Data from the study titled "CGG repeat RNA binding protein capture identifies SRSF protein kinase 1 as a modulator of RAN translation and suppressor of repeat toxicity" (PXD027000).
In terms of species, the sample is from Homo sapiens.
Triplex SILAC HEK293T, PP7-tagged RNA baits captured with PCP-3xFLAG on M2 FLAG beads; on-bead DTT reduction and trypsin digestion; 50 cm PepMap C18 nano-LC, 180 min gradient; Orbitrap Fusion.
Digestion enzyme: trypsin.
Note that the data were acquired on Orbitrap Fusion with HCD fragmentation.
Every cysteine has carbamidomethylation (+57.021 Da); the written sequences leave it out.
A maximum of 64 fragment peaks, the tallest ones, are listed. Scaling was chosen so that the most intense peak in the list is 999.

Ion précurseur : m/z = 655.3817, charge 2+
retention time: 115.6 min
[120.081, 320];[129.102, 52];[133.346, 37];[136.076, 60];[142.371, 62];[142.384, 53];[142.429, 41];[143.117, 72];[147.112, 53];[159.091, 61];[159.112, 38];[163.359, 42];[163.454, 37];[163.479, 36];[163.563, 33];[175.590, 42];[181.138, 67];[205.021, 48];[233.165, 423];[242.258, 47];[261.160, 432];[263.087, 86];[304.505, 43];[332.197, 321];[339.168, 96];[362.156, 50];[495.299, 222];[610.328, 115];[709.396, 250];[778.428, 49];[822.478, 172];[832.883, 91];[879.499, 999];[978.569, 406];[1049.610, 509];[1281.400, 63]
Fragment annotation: y1 at 181.138; y4 at 495.299; y5 at 610.328; y6 at 709.396; y7 at 822.478; y8 at 879.499; y9 at 978.569; y10 at 1049.610; b2 at 261.160; b3 at 332.197; a2 at 233.165; immonium F at 120.081
Best hit: FLAVGLVDNTVR(+6) 0.99
Precursor mass error: -0.7 ppm
Matched intensity: 77%
Bonds covered: 8 of 11
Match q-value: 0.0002
Protein match: Splicing factor 3B subunit 3 (SF3B3, Q15393)
Order not fixed by the main ion series: F1-L2, N9-V11